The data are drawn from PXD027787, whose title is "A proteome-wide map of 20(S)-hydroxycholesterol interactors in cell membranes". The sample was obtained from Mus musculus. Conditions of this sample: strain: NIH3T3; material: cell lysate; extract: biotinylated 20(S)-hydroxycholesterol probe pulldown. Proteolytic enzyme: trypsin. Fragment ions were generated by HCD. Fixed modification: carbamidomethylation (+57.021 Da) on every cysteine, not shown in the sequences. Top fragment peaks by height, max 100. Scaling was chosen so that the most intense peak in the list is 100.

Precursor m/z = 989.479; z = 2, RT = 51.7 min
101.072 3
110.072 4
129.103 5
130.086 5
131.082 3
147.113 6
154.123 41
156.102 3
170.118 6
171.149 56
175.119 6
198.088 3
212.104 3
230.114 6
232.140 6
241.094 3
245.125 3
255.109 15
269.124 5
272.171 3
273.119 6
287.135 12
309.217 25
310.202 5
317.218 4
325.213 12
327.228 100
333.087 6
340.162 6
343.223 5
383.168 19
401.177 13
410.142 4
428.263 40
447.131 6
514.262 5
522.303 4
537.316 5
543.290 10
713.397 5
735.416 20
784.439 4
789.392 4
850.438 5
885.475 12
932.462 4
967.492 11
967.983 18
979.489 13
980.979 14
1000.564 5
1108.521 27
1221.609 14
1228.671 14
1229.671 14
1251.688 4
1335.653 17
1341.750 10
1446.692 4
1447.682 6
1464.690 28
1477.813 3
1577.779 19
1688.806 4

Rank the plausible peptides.
1) (carb)-AGTQIENIEEDFRDGLK - 85%

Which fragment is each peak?
  147.113 y1
  317.218 y3
  735.416 y6
  850.438 y7
  979.489 y8
  1108.521 y9
  1221.609 y10
  1335.653 y11
  1464.690 y12
  1577.779 y13
  789.392 y13(2+)
  932.462 y16(2+)
  273.119 b3
  401.177 b4
  514.262 b5
  129.103 y1-H2O
  130.086 y1-NH3
  1446.692 y12-H2O
  1447.682 y12-NH3
  1688.806 y14-NH3
  255.109 b3-H2O
  383.168 b4-H2O
  245.125 a3
  269.124 int GTQ-H2O
  287.135 int GTQ
  101.072 imm. Q

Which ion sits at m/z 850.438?
The identity of the m/z 850.438 peak is y7: the last 7 residues (DFRDGLK), charge 1+.

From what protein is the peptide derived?
Alpha-actinin-1 (Actn1, Q7TPR4), residues 48 to 64.

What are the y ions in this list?
y1, y3, y6, y7, y8, y9, y10, y11, y12, y13 and y16.

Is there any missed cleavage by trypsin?
1, on the C-terminal side of R13.